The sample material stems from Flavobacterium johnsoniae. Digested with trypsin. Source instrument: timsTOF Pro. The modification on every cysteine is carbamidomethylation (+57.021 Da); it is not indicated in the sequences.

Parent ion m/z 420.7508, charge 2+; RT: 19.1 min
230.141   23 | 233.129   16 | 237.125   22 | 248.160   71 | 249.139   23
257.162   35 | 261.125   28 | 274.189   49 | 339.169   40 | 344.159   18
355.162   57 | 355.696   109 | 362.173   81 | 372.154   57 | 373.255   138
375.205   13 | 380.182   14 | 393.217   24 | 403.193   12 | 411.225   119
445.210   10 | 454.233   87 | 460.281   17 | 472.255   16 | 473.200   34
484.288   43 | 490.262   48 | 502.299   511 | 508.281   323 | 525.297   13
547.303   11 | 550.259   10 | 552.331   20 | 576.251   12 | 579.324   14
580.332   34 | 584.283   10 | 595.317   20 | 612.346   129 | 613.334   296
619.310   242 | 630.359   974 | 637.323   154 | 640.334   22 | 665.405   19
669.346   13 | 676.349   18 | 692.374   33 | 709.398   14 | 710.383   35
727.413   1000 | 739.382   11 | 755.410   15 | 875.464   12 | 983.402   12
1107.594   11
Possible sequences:
* LPQEVVR	99%
Chemical formula: C37H65N11O11
Theoretical neutral mass: 839.4865 Da
Explained intensity: 67%
Bond coverage: 5 of 6
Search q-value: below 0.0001
Order not fixed by the main ion series: V6-R7
Peak assignments:
y2-NH3 257.162
y2 274.189
int PQE 355.162
y6-NH3++ 355.696
y3 373.255
int PQEV 454.233
y4-H2O 484.288
y4 502.299
y5-H2O 612.346
y5-NH3 613.334
y5 630.359
y6-H2O 709.398
y6-NH3 710.383
y6 727.413